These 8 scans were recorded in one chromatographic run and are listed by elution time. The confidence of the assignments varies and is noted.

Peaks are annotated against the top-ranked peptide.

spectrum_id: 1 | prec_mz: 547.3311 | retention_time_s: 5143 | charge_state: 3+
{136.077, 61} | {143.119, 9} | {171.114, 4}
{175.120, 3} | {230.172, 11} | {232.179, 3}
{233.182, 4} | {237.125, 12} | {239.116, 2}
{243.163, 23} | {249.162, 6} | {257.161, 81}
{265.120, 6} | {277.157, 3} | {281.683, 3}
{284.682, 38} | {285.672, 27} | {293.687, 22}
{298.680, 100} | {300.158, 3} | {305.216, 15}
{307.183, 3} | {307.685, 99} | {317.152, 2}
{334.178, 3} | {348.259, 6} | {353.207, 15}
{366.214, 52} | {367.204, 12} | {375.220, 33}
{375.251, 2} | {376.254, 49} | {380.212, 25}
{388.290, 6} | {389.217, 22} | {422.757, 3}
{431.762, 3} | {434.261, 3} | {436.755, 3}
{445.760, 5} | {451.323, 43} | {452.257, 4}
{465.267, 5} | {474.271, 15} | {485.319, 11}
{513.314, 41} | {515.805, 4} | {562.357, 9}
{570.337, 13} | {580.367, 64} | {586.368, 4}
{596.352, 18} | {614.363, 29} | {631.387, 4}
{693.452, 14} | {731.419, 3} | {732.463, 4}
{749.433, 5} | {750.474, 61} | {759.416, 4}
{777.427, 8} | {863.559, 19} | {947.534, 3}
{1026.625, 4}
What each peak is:
m/z 451.323: y1+
m/z 580.367: y2+
m/z 693.452: y3+
m/z 750.474: y4+
m/z 863.559: y5+
m/z 1026.625: y6+
m/z 376.254: b1+
m/z 513.314: b2+
m/z 257.161: b2++
m/z 614.363: b3+
m/z 307.685: b3++
m/z 777.427: b4+
m/z 389.217: b4++
m/z 445.760: b5++
m/z 947.534: b6+
m/z 474.271: b6++
m/z 562.357: y2-H2O+
m/z 281.683: y2-H2O++
m/z 732.463: y4-H2O+
m/z 596.352: b3-H2O+
m/z 298.680: b3-H2O++
m/z 759.416: b4-H2O+
m/z 380.212: b4-H2O++
m/z 436.755: b5-H2O++
m/z 465.267: b6-H2O++
m/z 348.259: a1+
m/z 485.319: a2+
m/z 586.368: a3+
m/z 749.433: a4+
m/z 143.119: internal LG-CO
m/z 171.114: internal LG
m/z 237.125: internal TY-CO
m/z 239.116: internal HT
m/z 249.162: internal YL-CO
m/z 265.120: internal TY
m/z 277.157: internal YL
m/z 300.158: internal GIE
m/z 334.178: internal YLG
m/z 136.077: Imm-Y
m/z 305.216: tag ion
Likeliest peptide: [+304.2071]-AHTYLGIEK[+304.2071], probability 99%
Modifications: a TMTpro tag on the N-terminus and a TMTpro tag on K9 | Theoretical neutral mass: 1638.9590 Da | Backbone bonds with an ion: 8 of 8

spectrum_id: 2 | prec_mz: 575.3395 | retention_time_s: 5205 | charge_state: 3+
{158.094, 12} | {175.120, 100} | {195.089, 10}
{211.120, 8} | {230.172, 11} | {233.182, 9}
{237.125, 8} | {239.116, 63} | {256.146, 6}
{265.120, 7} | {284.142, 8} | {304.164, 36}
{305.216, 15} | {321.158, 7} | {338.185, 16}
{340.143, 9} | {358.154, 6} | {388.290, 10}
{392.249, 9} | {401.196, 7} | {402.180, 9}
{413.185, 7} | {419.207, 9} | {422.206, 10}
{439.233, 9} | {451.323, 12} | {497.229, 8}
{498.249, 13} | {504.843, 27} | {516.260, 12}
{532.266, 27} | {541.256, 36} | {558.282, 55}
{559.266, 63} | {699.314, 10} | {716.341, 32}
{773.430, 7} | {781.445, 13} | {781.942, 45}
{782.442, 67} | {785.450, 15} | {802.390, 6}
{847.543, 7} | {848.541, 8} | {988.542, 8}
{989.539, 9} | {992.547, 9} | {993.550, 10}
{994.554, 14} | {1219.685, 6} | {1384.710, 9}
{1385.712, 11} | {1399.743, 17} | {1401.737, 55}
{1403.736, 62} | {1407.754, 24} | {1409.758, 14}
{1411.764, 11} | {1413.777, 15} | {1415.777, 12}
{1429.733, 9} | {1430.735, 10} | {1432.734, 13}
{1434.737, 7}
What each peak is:
m/z 175.120: y1+
m/z 304.164: y2+
m/z 716.341: y5+
m/z 1219.685: y7+
m/z 392.249: b1+
m/z 504.843: b4++
m/z 158.094: y1-NH3+
m/z 699.314: y5-NH3+
m/z 305.216: tag ion
Likeliest peptide: [+304.2071]-SIAK[+304.2071]PWEER, probability 98%
Modifications: a TMTpro tag on the N-terminus and a TMTpro tag on K4 | Theoretical neutral mass: 1722.9914 Da | Backbone bonds with an ion: 5 of 8 | Protein's organism: Mus musculus

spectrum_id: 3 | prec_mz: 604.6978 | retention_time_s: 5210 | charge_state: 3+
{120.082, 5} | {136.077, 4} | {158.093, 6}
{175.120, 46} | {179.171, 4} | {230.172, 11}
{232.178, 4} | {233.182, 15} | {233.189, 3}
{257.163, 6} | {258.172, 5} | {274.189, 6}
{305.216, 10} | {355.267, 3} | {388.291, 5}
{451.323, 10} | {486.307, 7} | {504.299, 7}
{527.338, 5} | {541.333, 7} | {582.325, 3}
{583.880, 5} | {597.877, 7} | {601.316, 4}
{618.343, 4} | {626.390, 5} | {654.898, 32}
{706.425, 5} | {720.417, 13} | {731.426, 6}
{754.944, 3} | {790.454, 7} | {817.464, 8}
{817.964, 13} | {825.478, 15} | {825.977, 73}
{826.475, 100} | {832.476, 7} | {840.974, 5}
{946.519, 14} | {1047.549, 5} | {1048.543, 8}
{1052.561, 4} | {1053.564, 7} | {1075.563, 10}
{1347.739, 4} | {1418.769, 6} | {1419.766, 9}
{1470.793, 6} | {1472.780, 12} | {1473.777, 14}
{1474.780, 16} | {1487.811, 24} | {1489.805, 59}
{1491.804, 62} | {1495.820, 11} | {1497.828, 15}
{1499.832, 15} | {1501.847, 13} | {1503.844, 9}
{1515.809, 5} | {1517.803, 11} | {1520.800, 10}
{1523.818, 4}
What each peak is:
m/z 175.120: y1+
m/z 274.189: y2+
m/z 504.299: y4+
m/z 618.343: y5+
m/z 731.426: y6+
m/z 832.476: y7+
m/z 946.519: y8+
m/z 1075.563: y9+
m/z 541.333: b4++
m/z 597.877: b5++
m/z 654.898: b6++
m/z 720.417: b7++
m/z 158.093: y1-NH3+
m/z 257.163: y2-NH3+
m/z 601.316: y5-NH3+
m/z 305.216: tag ion
Likeliest peptide: [+304.2071]-K[+304.2071]ENTLNMVVR, probability 99%
Modifications: a TMTpro tag on the N-terminus and a TMTpro tag on K1 | Theoretical neutral mass: 1811.0584 Da | Backbone bonds with an ion: 9 of 9 | Protein's organism: Mus musculus

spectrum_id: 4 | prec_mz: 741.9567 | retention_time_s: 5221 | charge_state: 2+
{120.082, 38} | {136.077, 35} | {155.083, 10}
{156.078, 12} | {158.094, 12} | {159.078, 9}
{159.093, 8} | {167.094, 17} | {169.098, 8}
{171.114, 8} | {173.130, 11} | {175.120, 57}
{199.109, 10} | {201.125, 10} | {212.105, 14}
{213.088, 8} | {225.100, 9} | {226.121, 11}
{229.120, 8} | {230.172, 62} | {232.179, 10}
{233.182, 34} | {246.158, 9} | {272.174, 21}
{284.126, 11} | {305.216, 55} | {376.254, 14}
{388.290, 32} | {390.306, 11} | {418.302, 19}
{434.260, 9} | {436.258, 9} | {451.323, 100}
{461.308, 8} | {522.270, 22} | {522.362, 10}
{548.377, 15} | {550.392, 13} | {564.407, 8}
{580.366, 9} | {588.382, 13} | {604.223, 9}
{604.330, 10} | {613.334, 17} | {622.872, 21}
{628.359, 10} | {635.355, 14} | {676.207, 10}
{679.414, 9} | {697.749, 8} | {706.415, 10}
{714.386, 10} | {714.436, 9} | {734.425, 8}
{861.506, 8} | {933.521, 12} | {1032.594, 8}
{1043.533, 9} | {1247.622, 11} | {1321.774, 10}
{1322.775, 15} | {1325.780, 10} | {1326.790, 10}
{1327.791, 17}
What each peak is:
m/z 451.323: y1+
m/z 550.392: y2+
m/z 436.258: b1+
m/z 635.355: b3+
m/z 734.425: b4+
m/z 933.521: b6+
m/z 1032.594: b7+
m/z 305.216: tag ion
Likeliest peptide: [+304.2071]-MAQVAQVK[+304.2071], probability 98%
Modifications: a TMTpro tag on the N-terminus and a TMTpro tag on K8 | Theoretical neutral mass: 1481.8885 Da | Backbone bonds with an ion: 5 of 7 | Protein's organism: Mus musculus

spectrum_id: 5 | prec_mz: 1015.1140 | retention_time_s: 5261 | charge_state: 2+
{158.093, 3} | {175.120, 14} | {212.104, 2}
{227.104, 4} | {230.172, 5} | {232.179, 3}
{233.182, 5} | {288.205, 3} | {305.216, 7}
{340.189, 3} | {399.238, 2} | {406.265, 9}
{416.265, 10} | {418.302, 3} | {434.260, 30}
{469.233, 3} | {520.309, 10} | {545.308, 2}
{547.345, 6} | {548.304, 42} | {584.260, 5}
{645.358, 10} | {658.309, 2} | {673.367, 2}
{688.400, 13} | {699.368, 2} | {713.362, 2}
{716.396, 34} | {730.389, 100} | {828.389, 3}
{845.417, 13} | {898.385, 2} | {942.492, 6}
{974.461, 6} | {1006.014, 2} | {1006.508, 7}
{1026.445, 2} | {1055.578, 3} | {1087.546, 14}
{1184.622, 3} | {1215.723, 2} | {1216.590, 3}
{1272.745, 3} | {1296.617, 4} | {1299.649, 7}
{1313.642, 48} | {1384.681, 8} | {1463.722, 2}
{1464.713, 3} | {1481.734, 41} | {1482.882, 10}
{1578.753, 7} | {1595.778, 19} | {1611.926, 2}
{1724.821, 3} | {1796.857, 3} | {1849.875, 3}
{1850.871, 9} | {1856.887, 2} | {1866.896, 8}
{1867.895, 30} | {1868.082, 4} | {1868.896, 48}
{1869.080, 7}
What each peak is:
m/z 1215.723: y10+
m/z 1272.745: y11+
m/z 1482.882: y13+
m/z 1611.926: y14+
m/z 418.302: b1+
m/z 547.345: b2+
m/z 305.216: tag ion
Likeliest peptide: [+304.2071]-LEPLGPGGVSGRPGK[+304.2071], probability 70%

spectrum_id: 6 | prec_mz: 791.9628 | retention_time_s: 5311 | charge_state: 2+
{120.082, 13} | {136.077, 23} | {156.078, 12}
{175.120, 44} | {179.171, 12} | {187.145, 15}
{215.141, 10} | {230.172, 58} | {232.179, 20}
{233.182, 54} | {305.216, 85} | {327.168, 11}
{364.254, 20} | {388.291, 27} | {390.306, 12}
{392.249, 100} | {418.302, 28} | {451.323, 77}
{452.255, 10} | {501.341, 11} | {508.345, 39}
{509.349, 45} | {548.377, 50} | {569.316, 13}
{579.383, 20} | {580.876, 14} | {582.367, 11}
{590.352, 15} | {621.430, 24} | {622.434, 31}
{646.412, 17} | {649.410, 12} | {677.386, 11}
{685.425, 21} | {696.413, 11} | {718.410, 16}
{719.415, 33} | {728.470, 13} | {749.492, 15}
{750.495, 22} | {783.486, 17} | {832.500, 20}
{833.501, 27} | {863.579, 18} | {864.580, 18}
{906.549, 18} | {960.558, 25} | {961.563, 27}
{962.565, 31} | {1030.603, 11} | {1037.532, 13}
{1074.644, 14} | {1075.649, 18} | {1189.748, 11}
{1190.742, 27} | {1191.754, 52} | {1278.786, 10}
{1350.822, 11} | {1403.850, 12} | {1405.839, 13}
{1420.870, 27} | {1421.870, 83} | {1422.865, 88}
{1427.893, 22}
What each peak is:
m/z 451.323: y1+
m/z 582.367: y2+
m/z 696.413: y3+
m/z 906.549: y5+
m/z 392.249: b1+
m/z 590.352: b3+
m/z 677.386: b4+
m/z 364.254: a1+
m/z 305.216: tag ion
Likeliest peptide: [+304.2071]-SPTSPLNMK[+304.2071], probability 99%
Modifications: a TMTpro tag on the N-terminus and a TMTpro tag on K9 | Theoretical neutral mass: 1581.9046 Da | Backbone bonds with an ion: 6 of 8 | Protein's organism: Mus musculus

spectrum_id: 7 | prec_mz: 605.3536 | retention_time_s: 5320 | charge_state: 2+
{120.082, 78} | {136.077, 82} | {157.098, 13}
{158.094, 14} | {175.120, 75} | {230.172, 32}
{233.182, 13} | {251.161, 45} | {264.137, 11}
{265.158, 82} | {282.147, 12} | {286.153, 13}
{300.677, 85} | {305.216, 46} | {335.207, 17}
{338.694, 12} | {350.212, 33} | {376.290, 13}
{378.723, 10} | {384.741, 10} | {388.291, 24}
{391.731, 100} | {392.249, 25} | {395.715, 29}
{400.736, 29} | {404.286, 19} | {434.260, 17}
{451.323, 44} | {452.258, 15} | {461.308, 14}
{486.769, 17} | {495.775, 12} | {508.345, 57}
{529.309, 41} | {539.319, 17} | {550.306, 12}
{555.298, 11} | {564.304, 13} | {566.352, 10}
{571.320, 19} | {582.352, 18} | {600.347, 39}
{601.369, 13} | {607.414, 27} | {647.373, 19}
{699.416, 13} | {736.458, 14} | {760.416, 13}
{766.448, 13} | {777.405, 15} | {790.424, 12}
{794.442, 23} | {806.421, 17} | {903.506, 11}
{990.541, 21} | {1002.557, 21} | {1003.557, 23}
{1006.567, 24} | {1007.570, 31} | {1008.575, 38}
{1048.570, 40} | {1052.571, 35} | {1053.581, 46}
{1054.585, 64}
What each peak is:
m/z 175.120: y1+
m/z 806.421: y6+
m/z 404.286: b1+
m/z 647.373: b3+
m/z 794.442: b4+
m/z 158.094: y1-NH3+
m/z 286.153: y2-NH3+
m/z 376.290: a1+
m/z 766.448: a4+
m/z 120.082: Imm-F
m/z 305.216: tag ion
Likeliest peptide: [+304.2071]-VQDFLQR, probability 90%
Modifications: a TMTpro tag on the N-terminus | Theoretical neutral mass: 1208.6838 Da | Backbone bonds with an ion: 4 of 6

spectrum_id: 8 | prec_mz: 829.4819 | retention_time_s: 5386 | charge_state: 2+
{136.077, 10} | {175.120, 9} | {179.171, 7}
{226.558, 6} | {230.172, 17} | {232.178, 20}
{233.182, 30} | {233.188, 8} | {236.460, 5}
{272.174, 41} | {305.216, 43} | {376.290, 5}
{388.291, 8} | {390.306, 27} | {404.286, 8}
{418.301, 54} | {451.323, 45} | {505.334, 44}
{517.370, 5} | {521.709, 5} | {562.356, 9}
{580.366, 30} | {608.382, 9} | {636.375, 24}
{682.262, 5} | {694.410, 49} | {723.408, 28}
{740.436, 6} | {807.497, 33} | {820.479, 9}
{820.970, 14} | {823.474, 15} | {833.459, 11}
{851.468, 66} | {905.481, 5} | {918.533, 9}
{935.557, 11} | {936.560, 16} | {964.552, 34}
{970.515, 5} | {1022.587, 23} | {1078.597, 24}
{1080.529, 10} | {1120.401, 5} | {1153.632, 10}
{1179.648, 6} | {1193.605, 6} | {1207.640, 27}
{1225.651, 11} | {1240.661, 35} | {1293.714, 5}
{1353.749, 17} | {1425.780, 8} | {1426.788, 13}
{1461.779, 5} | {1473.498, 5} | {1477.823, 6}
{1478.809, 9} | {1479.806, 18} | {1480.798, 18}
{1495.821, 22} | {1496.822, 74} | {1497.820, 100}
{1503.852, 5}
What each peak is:
m/z 451.323: y1+
m/z 580.366: y2+
m/z 694.410: y3+
m/z 807.497: y4+
m/z 935.557: y5+
m/z 1022.587: y6+
m/z 1153.632: y7+
m/z 1240.661: y8+
m/z 418.301: b1+
m/z 505.334: b2+
m/z 636.375: b3+
m/z 723.408: b4+
m/z 851.468: b5+
m/z 964.552: b6+
m/z 1078.597: b7+
m/z 1207.640: b8+
m/z 562.356: y2-H2O+
m/z 918.533: y5-NH3+
m/z 833.459: b5-H2O+
m/z 390.306: a1+
m/z 608.382: a3+
m/z 823.474: a5+
m/z 936.560: a6+
m/z 1179.648: a8+
m/z 820.479: parent-H2O++
m/z 820.970: parent-NH3++
m/z 305.216: tag ion
Likeliest peptide: [+304.2071]-LSMSQLNEK[+304.2071], probability 99%
Modifications: a TMTpro tag on the N-terminus and a TMTpro tag on K9 | Theoretical neutral mass: 1656.9366 Da | Backbone bonds with an ion: 8 of 8 | Protein's organism: Mus musculus

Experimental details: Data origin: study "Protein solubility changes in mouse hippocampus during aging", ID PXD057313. Organism(s): Mus musculus. The sample: run type: fraction series; material: hippocampus; fraction: 8. Peptides were produced with trypsin as the protease. Acquisition: HCD on Orbitrap Exploris 480.